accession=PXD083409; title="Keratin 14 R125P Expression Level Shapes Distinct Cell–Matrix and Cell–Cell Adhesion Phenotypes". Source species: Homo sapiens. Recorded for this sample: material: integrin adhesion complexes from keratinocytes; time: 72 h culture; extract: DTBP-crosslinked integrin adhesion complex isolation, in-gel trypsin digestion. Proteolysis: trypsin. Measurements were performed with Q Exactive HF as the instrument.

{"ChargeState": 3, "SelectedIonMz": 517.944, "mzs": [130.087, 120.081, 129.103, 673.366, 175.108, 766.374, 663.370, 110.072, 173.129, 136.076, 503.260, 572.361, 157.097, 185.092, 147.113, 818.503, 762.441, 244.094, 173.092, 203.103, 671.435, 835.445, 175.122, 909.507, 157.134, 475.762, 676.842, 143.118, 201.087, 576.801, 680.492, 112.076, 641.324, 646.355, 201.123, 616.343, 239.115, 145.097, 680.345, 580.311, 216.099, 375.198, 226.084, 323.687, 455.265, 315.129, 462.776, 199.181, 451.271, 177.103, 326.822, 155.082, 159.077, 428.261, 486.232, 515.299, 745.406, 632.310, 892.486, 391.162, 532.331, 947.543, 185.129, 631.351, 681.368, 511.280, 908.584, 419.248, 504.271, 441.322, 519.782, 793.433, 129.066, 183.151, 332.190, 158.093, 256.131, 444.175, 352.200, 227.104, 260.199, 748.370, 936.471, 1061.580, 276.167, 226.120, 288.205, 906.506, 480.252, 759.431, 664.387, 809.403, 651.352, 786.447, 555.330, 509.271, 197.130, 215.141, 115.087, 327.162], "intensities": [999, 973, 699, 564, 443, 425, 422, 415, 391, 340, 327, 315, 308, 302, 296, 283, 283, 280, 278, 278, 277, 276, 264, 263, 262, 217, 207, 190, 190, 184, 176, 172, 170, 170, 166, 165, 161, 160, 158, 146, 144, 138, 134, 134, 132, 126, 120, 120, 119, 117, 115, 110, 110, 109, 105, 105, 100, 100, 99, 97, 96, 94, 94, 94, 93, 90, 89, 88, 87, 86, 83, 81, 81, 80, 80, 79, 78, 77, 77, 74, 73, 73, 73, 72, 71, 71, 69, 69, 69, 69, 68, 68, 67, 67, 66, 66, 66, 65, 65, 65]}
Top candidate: HTLVEADIGIQAER
How sure: 99%
Other candidates: none in contention
Bond coverage: 11 of 13
Protein match: Spectrin beta chain, non-erythrocytic 1 (SPTBN1, Q01082)
Location: 570-583
Observed mass: 1550.810 Da
Identified fragments:
673.37 → y6
766.37 → b7
110.07 → Imm-H
503.26 → y4
175.12 → y1
616.34 → y5
239.12 → b2
680.35 → b13-H2O++
580.31 → b5
375.20 → y3
451.27 → b4
486.23 → y4-NH3
158.09 → y1-NH3
352.20 → b3
748.37 → b7-H2O
936.47 → b9
651.35 → b6
786.45 → y7